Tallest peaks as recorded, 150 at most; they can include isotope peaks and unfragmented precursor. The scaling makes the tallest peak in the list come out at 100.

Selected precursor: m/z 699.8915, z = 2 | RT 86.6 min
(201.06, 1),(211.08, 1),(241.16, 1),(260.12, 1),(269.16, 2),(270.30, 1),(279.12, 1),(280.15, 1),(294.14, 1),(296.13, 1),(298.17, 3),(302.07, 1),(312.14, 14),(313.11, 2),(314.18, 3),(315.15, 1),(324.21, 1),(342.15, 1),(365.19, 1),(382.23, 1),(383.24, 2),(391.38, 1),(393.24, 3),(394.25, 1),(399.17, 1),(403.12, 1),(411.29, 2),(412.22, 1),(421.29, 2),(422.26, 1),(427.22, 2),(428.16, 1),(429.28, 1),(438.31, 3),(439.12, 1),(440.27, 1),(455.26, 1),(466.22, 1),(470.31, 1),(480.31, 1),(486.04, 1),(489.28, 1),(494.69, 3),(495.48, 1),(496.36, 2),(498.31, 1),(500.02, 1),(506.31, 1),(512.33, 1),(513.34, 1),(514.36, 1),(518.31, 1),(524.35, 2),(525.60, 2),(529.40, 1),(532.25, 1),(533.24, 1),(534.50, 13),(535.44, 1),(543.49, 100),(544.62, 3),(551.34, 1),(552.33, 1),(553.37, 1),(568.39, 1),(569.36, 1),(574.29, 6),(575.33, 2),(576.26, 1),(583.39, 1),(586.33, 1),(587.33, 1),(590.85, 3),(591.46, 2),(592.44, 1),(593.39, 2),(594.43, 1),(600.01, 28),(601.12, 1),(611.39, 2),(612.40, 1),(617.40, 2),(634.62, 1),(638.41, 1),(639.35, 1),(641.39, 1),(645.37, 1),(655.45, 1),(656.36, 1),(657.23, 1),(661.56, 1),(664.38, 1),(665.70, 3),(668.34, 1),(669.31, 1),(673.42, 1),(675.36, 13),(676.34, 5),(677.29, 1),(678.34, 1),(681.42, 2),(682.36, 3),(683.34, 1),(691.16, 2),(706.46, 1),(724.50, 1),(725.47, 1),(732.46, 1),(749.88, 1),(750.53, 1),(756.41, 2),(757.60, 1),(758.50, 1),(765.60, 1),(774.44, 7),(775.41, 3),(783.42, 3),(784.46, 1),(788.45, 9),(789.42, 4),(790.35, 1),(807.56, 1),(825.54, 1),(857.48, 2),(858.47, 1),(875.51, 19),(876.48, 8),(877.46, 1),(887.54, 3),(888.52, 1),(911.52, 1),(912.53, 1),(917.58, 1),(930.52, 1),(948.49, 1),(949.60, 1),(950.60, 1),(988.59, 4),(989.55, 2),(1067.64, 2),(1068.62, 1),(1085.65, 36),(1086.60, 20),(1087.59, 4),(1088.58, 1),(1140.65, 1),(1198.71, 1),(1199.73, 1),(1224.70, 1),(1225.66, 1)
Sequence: SLLPLSLTFDHR - very strong
Mods: none
Molecular formula: C64H103N17O18
Calculated monoisotopic mass: 1397.7667 Da
Share of listed intensity explained: 69%
Backbone bonds with an ion: 9 of 11
Taxon: Thermaerobacillus caldiproteolyticus
Assignments:
y(9) 2+: 543.49
y(9): 1085.65
y(10) 2+: 600.01
y(9) iso1: 1086.60
y(7): 875.51
y(2): 312.14
y(5): 675.36
y(9)-H2O 2+: 534.50
y(6): 788.45
y(7) iso1: 876.48
y(4): 574.29
y(5) iso1: 676.34
y(8): 988.59
y(6) iso1: 789.42
y(7) 2+: 438.31
y(10)-H2O 2+: 590.85
b(3): 314.18
b(4)-H2O: 393.24
y(4) iso1: 575.33
b(4): 411.29
y(8) iso1: 989.55
y(3): 427.22
b(4)-H2O iso1: 394.25
y(3) iso1: 428.16
b(4) iso1: 412.22

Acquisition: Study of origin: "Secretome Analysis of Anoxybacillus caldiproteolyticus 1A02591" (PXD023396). Sample organism: Thermaerobacillus caldiproteolyticus. Secreted proteases of a thermophilic deep-sea hydrothermal vent bacterium were surveyed to understand its role in organic nitrogen degradation. The strain was grown in casein medium and the culture supernatant proteome was analysed in a single run. The sample: strain: 1A02591; material: culture supernatant (secretome); medium: casein medium (0.3% casein, 0.2% yeast extract, artificial seawater, pH 7.5); time: 12 h growth at 55°C; extract: TCA/acetone precipitated proteins, trypsin digest; genome: JAEILW000000000. enzyme=trypsin. Peptides were fragmented with CID and the spectra were recorded on LTQ Orbitrap Elite. Low-resolution MS/MS; allow 0.5 m/z on fragment masses.